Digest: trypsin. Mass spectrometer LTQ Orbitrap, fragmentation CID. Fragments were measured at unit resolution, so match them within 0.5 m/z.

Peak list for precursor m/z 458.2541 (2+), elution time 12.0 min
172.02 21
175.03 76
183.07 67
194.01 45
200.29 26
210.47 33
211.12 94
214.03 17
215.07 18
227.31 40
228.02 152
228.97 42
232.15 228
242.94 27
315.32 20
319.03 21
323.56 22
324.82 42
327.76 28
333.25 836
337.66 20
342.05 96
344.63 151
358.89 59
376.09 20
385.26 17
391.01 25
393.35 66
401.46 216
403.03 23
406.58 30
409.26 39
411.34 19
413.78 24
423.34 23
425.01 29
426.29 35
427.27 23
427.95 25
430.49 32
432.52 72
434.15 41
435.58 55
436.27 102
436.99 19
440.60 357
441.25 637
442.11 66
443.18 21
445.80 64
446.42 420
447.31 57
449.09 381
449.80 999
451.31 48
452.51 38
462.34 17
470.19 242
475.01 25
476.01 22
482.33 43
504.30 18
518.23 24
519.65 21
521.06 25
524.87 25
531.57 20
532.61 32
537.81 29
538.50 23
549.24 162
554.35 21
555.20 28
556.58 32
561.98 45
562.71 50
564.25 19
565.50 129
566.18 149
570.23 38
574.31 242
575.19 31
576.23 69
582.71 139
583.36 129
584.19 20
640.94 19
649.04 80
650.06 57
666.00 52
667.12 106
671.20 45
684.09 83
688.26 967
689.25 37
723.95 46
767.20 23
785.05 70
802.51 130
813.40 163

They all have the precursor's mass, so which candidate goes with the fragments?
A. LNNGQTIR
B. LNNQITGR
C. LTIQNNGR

The peptide is LNNQITGR (B). The counts of b and y ions that match are 8 for A, 14 for B and 8 for C.

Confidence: 99%
Matched peaks:
m/z 175.03: y1+
m/z 211.12: b2-NH3+
m/z 228.02: b2+
m/z 232.15: y2+
m/z 333.25: y3+
m/z 342.05: b3+
m/z 344.63: y6++
m/z 446.42: y4+
m/z 447.31: y4+ iso1
m/z 449.09: precursor-H2O++
m/z 470.19: b4+
m/z 566.18: b5-NH3+
m/z 574.31: y5+
m/z 575.19: y5+ iso1
m/z 583.36: b5+
m/z 584.19: b5+ iso1
m/z 688.26: y6+
m/z 689.25: y6+ iso1
m/z 802.51: y7+